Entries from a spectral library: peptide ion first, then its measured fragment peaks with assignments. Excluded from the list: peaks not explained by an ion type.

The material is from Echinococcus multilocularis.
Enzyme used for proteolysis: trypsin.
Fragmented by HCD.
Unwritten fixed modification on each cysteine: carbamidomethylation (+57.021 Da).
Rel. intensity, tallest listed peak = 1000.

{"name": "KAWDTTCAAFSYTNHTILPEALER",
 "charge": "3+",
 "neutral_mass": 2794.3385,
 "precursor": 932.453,
 "Mz": [200.139,239.114,258.123,298.139,302.113,303.113,368.207,373.149,386.219,488.282,501.245,580.830,589.829,697.356,714.378,822.415,827.464,863.368,877.875,878.383,895.955,919.389,919.905,926.450,928.409,934.406,940.546,966.983,1005.451,1041.595,1047.002,1148.055,1152.511,1178.652,1205.564,1221.526,1239.549,1292.704,1393.738,1617.703,1643.841],
 "rel_int": [133,48,46,51,51,74,45,47,154,216,214,81,52,69,1000,47,615,52,43,57,54,66,88,67,51,53,543,51,125,636,60,67,91,172,61,50,59,153,129,71,80],
 "ion": ["b2","internal HT","internal AW","internal PEA","internal WD","internal CAA","b3-H2O","internal AWD","b3","y4","b4","y10-H2O^2+","y10^2+","y6-NH3","y6","y14^2+","y7","b7","b15^2+","b15^2+ iso1","y15^2+","b16-H2O^2+","b16-NH3^2+","parent-H2O^3+","b16^2+","b8","y8","y17^2+","b9","y9","y18^2+","y20^2+","b10","y10","y21^2+","b11-H2O","b11","y11","y12","b14","y14"]}
Posterior probability: 99%

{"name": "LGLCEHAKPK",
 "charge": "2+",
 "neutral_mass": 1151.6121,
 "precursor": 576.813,
 "Mz": [84.045,84.081,86.097,101.108,102.056,110.072,129.102,130.086,133.043,143.118,147.113,171.112,209.103,226.154,244.165,267.109,284.197,290.081,331.143,337.198,338.146,372.259,426.215,427.140,435.217,443.298,466.238,491.761,511.268,520.271,567.805,580.354,682.335,709.402,710.330,781.361,869.435,909.456,1039.531],
 "rel_int": [54,340,1000,40,67,106,514,83,127,155,225,138,158,316,846,65,47,45,49,125,46,114,65,99,197,138,71,156,77,348,82,134,84,104,86,137,191,121,50],
 "ion": ["imm. E-H2O","imm. K-NH3","imm. L/I","imm. K","imm. E","imm. H","y1-H2O","y1-NH3","imm. C(cam)","a2","y1","b2","internal HA","y2-H2O","y2","internal EH","b3","internal CE","internal GLC","internal HAK","internal EHA","y3","b4-H2O","internal CEH","y7^2+","y4","internal EHAK","y8^2+","y9-H2O^2+","y9^2+","parent-H2O^2+","y5","a6","y6","b6","b7","y7","b8","y9"]}
Posterior probability: 99%

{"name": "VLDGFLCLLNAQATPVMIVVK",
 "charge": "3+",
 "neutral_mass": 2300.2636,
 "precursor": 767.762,
 "Mz": [173.129,185.165,213.159,246.181,299.172,314.146,318.180,320.124,344.199,345.249,387.205,393.250,433.208,441.251,458.334,532.277,540.322,589.378,639.388,785.494,805.393,886.546,918.468,957.587,1068.595,1085.634,1156.662],
 "rel_int": [114,940,418,183,165,128,108,374,115,248,360,302,214,528,163,182,412,239,126,1000,234,452,258,577,114,134,113],
 "ion": ["y3^2+","a2","b2","y2","internal LNA","internal NAQ","internal GFL","internal DGF","internal VMI","y3","internal LCL","y7^2+","internal LDGF","internal PVMI","y4","b5","internal PVMIV","y5","internal PVMIVV","y7","b7","y8","b8","y9","y10-NH3","y10","y11"]}
Posterior probability: 99%

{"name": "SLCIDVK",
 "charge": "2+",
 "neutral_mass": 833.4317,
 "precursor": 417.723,
 "Mz": [60.045,72.082,84.082,86.097,88.040,129.102,130.086,133.043,147.113,173.129,183.113,201.123,246.181,389.148,634.323],
 "rel_int": [55,302,175,1000,79,195,91,96,135,440,50,122,87,94,51],
 "ion": ["a1","imm. V","imm. K-NH3","imm. L/I","imm. D","y1-H2O","y1-NH3","imm. C(cam)","y1","a2","b2-H2O","b2","y2","internal CID","y5"]}
Posterior probability: 98%

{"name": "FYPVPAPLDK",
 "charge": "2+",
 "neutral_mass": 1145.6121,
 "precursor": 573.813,
 "Mz": [84.081,86.097,88.040,120.081,129.102,130.087,136.076,141.102,147.113,169.098,169.133,183.150,197.128,201.124,211.144,229.118,262.141,266.150,283.144,311.139,320.688,326.172,379.236,454.266,472.276,494.260,543.312,622.356,640.366,739.426,836.485],
 "rel_int": [82,305,26,708,149,42,850,58,80,83,839,55,327,39,36,37,102,26,543,91,143,176,29,68,760,121,63,32,1000,46,146],
 "ion": ["imm. K-NH3","imm. L/I","imm. D","imm. F","y1-H2O","y1-NH3","imm. Y","internal PA-CO","y1","internal PA","internal PV-CO","internal PL-CO","internal PV","internal LD-CO","internal PL","internal LD","y2","internal PAP","a2","b2","y6^2+","internal PLD","internal PAPL","y4-H2O","y4","internal PAPLD","y5","y6-H2O","y6","y7","y8"]}
Posterior probability: 99%